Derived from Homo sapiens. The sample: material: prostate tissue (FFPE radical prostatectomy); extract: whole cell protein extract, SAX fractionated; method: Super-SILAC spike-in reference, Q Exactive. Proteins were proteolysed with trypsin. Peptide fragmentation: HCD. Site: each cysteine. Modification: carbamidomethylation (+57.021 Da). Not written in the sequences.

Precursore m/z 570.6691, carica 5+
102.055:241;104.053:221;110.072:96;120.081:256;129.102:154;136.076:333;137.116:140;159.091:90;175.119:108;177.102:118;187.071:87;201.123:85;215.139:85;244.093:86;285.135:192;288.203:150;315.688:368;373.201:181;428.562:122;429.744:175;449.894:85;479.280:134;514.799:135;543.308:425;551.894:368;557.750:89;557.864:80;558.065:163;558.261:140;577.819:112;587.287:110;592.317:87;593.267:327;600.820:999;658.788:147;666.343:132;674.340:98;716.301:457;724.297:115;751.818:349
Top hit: FHDKRDAEDAMDAM[Oxidation]DGAVLDGRELR
Confidence: strong, 95%
Calculated mass: 2848.2868 Da | Precursor error: +7.8 ppm | Cleavages seen: 15 of 24 | Protein match: Serine/arginine-rich splicing factor 2 (SRSF2, Q01130) | Residues: 62-86 | Taxon: Homo sapiens | Neutral mass: 2848.309 Da | Order not shown by the fragments: F1-H2, D3-D9, G21-E23
Identified fragments: 600.820: y11++; 716.301: b12++; 543.308: y10++; 315.688: y5++; 751.818: b13++; 593.267: b10++; 120.081: imm F; 102.055: imm E; 104.053: imm M; 285.135: b2; 373.201: y6++; 429.744: y7++; 558.065: precursor-CH4SO^5 M+1; 288.203: y2; 658.788: b11++; 558.261: precursor-CH4SO^5 M+2; 514.799: y9++; 479.280: y8++; 666.343: b5-H2O; 175.119: y1; 674.340: y12++; 110.072: imm H; 557.750: b9++; 187.071: int. DA; 244.093: int. DGA; 449.894: y12+++; 557.864: precursor-CH4SO^5